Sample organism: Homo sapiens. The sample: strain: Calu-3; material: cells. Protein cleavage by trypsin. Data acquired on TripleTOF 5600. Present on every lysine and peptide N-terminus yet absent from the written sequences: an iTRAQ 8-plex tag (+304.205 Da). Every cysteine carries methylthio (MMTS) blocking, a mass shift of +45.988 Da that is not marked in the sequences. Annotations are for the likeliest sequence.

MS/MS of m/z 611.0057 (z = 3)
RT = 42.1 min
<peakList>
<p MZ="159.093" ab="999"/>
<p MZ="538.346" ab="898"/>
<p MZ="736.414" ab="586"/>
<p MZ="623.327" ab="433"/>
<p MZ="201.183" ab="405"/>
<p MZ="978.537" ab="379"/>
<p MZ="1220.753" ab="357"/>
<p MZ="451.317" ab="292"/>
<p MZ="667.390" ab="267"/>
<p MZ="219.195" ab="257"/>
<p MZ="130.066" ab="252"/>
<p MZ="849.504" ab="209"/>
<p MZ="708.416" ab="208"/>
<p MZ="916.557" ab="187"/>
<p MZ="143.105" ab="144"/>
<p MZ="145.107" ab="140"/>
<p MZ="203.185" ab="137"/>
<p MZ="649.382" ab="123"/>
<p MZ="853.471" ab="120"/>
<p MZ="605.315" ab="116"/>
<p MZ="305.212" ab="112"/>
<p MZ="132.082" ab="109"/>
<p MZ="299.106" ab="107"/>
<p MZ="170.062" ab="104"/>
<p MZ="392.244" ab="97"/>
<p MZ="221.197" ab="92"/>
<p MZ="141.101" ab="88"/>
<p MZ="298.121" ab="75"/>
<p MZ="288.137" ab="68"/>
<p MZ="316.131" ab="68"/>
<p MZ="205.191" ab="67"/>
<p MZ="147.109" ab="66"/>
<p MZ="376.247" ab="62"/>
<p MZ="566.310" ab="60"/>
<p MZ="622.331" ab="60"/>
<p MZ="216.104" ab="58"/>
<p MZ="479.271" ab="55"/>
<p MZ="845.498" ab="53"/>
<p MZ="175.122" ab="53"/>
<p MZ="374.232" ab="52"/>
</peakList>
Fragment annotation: 451.317 is y1 +K; 538.346 is y2 +S; 667.390 is y3 +E; 853.471 is y4 +W; 392.244 is b1 +S; 479.271 is b2 +S; 566.310 is b3 +S; 623.327 is b4 +G; 736.414 is b5 +L; 849.504 is b6 +L; 978.537 is b7 +E; 649.382 is y3-H2O; 605.315 is b4-H2O; 708.416 is a5; 159.093 is W immonium; 305.212 is cleaved tag
Potential peptides:
* SSSGLLEWESK	high, 99%
Formula: C67[13C]14H131N19[15N]2O26 | Error: -1.7 ppm | Share of listed intensity explained: 62% | Bond coverage: 10 of 10 | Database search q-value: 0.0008 | Source protein: Heterogeneous nuclear ribonucleoprotein L (HNRNPL, P14866) | Residues: 542-552 | Species: Homo sapiens | Order not shown by the fragments: none